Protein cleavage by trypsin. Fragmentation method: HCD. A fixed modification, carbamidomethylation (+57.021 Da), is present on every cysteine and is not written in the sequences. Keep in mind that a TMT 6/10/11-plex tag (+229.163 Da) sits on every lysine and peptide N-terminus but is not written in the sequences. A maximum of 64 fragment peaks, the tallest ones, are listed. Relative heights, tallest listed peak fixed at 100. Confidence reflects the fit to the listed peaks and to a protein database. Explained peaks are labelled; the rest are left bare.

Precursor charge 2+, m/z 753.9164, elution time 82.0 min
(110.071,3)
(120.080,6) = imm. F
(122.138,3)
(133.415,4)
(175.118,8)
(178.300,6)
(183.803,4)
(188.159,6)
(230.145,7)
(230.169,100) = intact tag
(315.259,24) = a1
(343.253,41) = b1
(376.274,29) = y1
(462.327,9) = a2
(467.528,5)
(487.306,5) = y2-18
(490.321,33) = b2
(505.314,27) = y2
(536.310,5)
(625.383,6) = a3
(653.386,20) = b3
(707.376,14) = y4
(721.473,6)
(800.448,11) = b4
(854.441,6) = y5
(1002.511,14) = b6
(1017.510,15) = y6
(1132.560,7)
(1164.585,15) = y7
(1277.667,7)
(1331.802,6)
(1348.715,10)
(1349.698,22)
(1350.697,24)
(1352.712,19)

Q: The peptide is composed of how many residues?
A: It has 8 residues.

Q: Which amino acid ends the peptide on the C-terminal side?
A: Residue: lysine (K).

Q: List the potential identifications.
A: LFYFSDEK
Est. probability: 99%

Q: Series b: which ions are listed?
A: b1, b2, b3, b4 and b6.

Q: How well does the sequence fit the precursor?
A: Against the calculated m/z of 753.9159, the error is +0.7 ppm.

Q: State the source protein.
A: Translocating chain-associated membrane protein 1-like 1 (TRAM1L1, Q8N609, Homo sapiens), residues 238 to 245; number of other genes with the same peptide: 1.